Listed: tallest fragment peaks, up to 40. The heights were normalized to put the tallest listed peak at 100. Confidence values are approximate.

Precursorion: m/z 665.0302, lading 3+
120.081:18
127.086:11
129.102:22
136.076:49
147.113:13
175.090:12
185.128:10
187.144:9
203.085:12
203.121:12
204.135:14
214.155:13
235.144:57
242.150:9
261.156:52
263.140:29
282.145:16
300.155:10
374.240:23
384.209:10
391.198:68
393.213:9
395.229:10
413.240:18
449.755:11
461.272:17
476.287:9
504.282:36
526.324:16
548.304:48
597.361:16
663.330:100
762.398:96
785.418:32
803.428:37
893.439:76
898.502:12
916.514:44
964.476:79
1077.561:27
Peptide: YVQIPTTLLAMVDSSIGGK
Assignment confidence: very strong, 99%
Modifications: none | Mass error: +4.3 ppm | Neutral mass: 1992.069 Da
Fragment assignments:
  147.11 y1
  204.14 y2
  261.16 y3
  374.24 y4
  461.27 y5
  548.30 y6
  663.33 y7
  762.40 y8
  893.44 y9
  964.48 y10
  1077.56 y11
  263.14 b2
  391.20 b3
  504.28 b4
  803.43 b7
  916.51 b8
  129.10 y1-H2O
  785.42 b7-H2O
  898.50 b8-H2O
  235.14 a2
  476.29 a4
  175.09 int. AM-CO
  185.13 int. LA
  203.09 int. AM
  214.16 int. QI-CO
  242.15 int. QI
  282.15 int. PTT-H2O
  300.16 int. PTT
  413.24 int. IPTT
  526.32 int. PTTLL
  597.36 int. PTTLLA
  136.08 immonium Y

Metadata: The enzyme used for digestion was trypsin. MS2 spectra: HCD, acquired on Orbitrap Exploris 480.